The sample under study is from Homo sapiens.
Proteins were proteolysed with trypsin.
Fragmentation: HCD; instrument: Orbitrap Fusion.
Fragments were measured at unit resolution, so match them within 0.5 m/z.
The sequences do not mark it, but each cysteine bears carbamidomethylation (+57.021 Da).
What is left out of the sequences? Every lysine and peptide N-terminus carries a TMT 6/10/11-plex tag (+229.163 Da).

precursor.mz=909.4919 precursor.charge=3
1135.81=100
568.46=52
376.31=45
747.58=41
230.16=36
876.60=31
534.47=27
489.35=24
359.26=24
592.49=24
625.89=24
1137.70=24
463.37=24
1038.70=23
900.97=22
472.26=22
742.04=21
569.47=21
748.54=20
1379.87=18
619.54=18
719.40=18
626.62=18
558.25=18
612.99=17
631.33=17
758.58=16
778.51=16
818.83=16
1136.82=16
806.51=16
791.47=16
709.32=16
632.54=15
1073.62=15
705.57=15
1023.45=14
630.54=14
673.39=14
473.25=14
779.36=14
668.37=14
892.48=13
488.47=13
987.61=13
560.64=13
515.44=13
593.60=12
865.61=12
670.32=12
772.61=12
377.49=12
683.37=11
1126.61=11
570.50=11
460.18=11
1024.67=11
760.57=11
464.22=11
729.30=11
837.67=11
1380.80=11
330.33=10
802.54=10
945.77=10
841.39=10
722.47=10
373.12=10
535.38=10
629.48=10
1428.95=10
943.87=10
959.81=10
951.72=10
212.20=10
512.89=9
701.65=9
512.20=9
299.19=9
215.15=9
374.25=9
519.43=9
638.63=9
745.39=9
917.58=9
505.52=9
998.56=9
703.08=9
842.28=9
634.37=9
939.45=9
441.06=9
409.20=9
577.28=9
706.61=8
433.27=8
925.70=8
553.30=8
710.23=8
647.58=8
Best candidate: ELFQEM[+15.9949]NIELVPPYMIASK (prob. 99%)
Elemental formula: C119[13C]8H202N24[15N]2O35S2; Precursor error: +2.3 ppm; Share of listed intensity explained: 35%; Bonds covered: 13 of 18; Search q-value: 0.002; Observed mass: 2725.454 Da; Residues whose order the peaks leave open: L2-F3, M6-N7, I8-E9, L10-V11, P13-Y14
What each peak is: y1 +K = 376.31 | y2 +S = 463.37 | y3 +A = 534.47 | y4 +I = 647.58 | y5 +M = 778.51 | y7 +PY = 1038.70 | y8 +P = 1135.81 | y8++ = 568.46 | b1 +E = 359.26 | b3 +LF = 619.54 | b4 +Q = 747.58 | b5 +E = 876.60 | b7 +M[+15.9949]N = 1137.70 | b9 +IE = 1379.87 | y4-NH3 = 630.54 | y5-H2O = 760.57 | y1 iso1 = 377.49 | y3 iso1 = 535.38 | b4 iso1 = 748.54 | y8 iso1 = 1136.82 | b9 iso1 = 1380.80